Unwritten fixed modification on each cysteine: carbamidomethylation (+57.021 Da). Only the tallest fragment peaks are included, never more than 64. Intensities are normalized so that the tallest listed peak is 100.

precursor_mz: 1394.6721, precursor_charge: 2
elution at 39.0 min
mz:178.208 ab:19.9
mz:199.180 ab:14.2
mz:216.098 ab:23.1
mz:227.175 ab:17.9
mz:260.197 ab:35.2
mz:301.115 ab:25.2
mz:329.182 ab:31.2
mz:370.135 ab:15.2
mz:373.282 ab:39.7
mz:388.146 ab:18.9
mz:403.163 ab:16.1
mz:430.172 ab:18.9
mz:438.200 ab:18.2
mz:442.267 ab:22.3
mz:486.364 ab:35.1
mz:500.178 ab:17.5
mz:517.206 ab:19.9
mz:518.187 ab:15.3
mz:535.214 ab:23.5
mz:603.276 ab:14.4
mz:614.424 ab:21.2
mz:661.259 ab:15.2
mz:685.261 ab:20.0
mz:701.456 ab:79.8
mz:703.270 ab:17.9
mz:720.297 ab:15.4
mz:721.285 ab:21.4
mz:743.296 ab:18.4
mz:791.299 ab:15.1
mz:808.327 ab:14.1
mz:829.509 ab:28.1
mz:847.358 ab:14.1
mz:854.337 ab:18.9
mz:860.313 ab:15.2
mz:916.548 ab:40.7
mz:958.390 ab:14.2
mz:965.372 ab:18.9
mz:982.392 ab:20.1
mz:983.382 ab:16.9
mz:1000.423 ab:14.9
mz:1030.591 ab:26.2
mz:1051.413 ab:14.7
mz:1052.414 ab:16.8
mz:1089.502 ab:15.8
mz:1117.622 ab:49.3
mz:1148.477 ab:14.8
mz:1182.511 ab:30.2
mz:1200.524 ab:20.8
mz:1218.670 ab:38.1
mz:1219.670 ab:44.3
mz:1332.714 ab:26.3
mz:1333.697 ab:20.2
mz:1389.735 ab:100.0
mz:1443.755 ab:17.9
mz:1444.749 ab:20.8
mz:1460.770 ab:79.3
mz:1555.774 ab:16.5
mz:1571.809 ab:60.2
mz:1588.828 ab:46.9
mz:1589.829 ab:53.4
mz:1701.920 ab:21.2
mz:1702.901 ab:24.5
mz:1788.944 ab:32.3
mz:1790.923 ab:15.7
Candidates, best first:
#1 SSSGFNGTDFSIQAGNTSNSQSQLLIK, 99%
Error: -0.5 ppm
Bond coverage: 16 of 26
Protein match: Uncharacterized protein (Fjoh_2051, A5FI91)
Protein's organism: Flavobacterium johnsoniae
Neutral mass: 2787.330 Da
Peaks accounted for:
- 1389.735: y13
- 701.456: y6
- 1460.770: y14
- 1571.809: y15-NH3
- 1589.829: y15 M+1
- 1117.622: y10
- 1588.828: y15
- 1219.670: y11 M+1
- 916.548: y8
- 373.282: y3
- 1218.670: y11
- 260.197: y2
- 486.364: y4
- 1788.944: y17
- 329.182: int SIQ
- 1182.511: b12-H2O
- 829.509: y7
- 1332.714: y12
- 1030.591: y9
- 301.115: b4-H2O
- 216.098: int NT
- 442.267: int SQLL
- 721.285: b8-NH3
- 1701.920: y16
- 614.424: y5
- 1200.524: b12
- 1444.749: y14-NH3 M+1
- 982.392: b10-H2O
- 388.146: int NGTD
- 227.175: int LL
- 1443.755: y14-NH3
- 983.382: b10-NH3
- 720.297: b8-H2O
- 199.180: int LL-CO

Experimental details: The specimen is from Flavobacterium johnsoniae UW101. Sample details: strain: UW101; extract: SDS-PAGE gel bands, trypsin digest. The digesting enzyme was trypsin. For these measurements the instrument was Orbitrap Fusion Lumos.